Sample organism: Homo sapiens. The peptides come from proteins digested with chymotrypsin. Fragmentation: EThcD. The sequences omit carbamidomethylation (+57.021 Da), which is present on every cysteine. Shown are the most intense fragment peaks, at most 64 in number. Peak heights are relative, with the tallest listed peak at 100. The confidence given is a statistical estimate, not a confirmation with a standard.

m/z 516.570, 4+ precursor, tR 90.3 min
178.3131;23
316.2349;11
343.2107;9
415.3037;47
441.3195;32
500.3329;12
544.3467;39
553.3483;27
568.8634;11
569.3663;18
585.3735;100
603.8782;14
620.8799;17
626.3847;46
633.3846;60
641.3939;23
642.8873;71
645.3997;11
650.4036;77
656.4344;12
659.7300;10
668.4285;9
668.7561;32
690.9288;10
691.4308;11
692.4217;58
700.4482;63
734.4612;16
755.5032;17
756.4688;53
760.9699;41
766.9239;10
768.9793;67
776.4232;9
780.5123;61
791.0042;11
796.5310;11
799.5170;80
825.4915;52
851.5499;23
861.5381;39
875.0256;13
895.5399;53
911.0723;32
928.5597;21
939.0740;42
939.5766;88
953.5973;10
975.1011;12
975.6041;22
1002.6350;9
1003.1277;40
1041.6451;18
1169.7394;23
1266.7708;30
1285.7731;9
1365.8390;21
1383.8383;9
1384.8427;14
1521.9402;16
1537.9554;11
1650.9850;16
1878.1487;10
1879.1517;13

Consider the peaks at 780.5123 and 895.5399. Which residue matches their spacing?
Observed difference: 115.0276. Matching residue: aspartate (D). Residue mass: 115.0269.

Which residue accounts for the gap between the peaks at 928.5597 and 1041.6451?
Between the peaks lies a gap of 113.0854, matching leucine or isoleucine (L/I), for which the residue mass is 113.0841.

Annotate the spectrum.
y5 at 569.3663, y7 +VK at 796.5310, y11^2+ at 641.3939, y12^2+ +V at 690.9288, y13^2+ +R at 768.9793, z3 +VQL at 343.2107, z5 +LP at 553.3483, z7 +VK at 780.5123, z8 +D at 895.5399, z10^2+ +IK at 568.8634, z11^2+ +E at 633.3846, z13^2+ +RV at 760.9699, z14^2+ +E at 825.4915, z15^2+ +V at 875.0256, z16^2+ +K at 939.0740, z16^3+ at 626.3847, c3 +GIK at 316.2349, c4 +V at 415.3037, c5 +E at 544.3467, c6 +R at 700.4482, c7 +V at 799.5170, c8 +E at 928.5597, c9 +I at 1041.6451, c10 +K at 1169.7394, c10^2+ at 585.3735, c11^2+ +D at 642.8873, c12 +V at 1383.8383, c12^2+ at 692.4217, c13^2+ +K at 756.4688, c15^2+ +LP at 861.5381, c16^2+ +V at 911.0723, c17^2+ +Q at 975.1011, c17^3+ at 650.4036, z11+1 at 1266.7708, z12+1 at 1365.8390, z13+1 at 1521.9402, z14+1 at 1650.9850, z16+1 at 1878.1487, y12^2+ M+1 at 691.4308, z16^2+ M+1 at 939.5766, c17^2+ M+1 at 975.6041, c12 M+1 at 1384.8427, z16+1 M+1 at 1879.1517

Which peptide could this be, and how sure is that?
GIKVERVEIKDVKLPVQL (confident)

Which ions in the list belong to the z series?
z3, z5, z7, z8, z10, z11, z13, z14, z15 and z16.

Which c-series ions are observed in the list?
c3, c4, c5, c6, c7, c8, c9, c10, c11, c12, c13, c15, c16 and c17.